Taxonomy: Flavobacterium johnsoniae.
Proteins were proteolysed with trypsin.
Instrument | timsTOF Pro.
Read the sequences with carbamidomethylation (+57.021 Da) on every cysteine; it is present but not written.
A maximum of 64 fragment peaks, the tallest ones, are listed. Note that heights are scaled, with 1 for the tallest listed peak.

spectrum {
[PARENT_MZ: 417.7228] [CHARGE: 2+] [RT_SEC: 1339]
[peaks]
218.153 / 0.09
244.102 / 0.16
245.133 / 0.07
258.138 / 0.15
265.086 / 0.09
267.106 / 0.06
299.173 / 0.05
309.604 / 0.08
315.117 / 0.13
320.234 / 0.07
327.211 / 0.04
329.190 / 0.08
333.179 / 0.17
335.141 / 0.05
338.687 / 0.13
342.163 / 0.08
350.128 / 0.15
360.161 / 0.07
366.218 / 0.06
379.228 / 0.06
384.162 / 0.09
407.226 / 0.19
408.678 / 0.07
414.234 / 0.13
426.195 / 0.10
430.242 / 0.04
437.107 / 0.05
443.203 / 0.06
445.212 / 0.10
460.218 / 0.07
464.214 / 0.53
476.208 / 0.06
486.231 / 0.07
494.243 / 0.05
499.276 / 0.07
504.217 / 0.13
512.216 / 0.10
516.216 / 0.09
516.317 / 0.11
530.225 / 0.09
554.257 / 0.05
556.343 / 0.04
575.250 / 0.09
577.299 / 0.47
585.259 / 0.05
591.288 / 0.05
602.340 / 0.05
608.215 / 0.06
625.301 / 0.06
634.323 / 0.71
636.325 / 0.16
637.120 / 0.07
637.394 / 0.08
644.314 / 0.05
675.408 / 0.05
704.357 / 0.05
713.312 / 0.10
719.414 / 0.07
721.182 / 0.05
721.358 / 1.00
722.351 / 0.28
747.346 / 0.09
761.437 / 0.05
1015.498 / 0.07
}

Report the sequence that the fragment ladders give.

The precursor's neutral mass is 833.431 Da, given m/z 417.7228 and charge 2+.

Reading from the C-terminal end, the y series starts at water plus a proton (19.018):
y2 218.153: +199.135 = a gap (could be A + K, in either order)
y3 333.179: +115.026 = D
y4 464.214: +131.035 = M
y5 577.299: +113.085 = L/I
y6 634.323: +57.024 = G
y7 721.358: +87.035 = S
Interval from the last y ion to the full peptide (MH+): 113.08 = L/I

Putting the steps together: LSGLMD[gap 199.135]. This is not a full sequence. L stands for leucine or isoleucine, which have the same mass.

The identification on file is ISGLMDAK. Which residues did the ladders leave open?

- AK: calculated 199.132, observed 199.135
Total: 833.432 Da calculated, 833.431 Da from the precursor.

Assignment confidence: 99%
Ions assigned:
y7: 721.358
y6: 634.323
y4: 464.214
y5: 577.299
y3: 333.179
y2: 218.153
internal LMD: 360.161